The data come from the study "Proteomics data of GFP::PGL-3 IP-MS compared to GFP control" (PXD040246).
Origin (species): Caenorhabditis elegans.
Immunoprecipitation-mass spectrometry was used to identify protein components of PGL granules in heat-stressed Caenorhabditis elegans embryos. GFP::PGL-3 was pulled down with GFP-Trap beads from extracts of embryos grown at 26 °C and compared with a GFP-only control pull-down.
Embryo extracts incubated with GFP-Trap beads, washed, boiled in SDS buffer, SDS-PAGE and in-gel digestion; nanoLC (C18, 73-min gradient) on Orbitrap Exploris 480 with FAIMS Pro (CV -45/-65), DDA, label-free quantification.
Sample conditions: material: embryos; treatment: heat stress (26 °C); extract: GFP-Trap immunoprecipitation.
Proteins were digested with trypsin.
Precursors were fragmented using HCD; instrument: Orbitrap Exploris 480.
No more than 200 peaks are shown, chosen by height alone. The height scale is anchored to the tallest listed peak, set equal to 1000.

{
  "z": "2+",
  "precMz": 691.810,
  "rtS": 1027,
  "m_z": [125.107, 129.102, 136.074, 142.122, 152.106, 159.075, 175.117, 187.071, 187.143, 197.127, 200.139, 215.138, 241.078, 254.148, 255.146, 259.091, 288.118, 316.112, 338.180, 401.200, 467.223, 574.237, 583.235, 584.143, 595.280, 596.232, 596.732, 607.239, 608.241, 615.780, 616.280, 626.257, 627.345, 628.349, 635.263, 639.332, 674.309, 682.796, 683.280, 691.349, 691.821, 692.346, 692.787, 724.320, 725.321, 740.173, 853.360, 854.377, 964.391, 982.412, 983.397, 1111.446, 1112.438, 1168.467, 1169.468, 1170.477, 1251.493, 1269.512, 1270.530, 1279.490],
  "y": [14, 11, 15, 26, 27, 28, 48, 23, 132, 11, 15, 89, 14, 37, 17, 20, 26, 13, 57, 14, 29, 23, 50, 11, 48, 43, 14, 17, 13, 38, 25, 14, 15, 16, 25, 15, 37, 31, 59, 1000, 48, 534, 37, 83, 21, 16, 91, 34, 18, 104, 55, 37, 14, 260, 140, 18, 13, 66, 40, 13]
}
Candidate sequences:
* LTGEEEEQEYR - 0.99
Modifications: none
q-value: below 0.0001
Source protein: Suppressor of Ty 6 homolog (emb-5, P34703)
Neutral mass: 1381.605 Da
Residues whose order the peaks leave open: none
What each peak is:
136.074  immonium Y
159.075  internal-TG
175.117  y1
187.071  internal-GE
187.143  a2
197.127  b2-H2O
215.138  b2
241.078  internal-EE-H2O
254.148  b3-H2O
259.091  internal-EE
288.118  internal-TGE
316.112  internal-GEE
338.180  y2
401.200  b4
467.223  y3
595.280  y4
626.257  y10-H2O²⁺
635.263  y10²⁺
682.796  prec-H2O²⁺
724.320  y5
725.321  y5 iso1
853.360  y6
964.391  y7-H2O
982.412  y7
1111.446  y8
1168.467  y9
1169.468  y9 iso1
1170.477  y9 iso2
1251.493  y10-H2O
1269.512  y10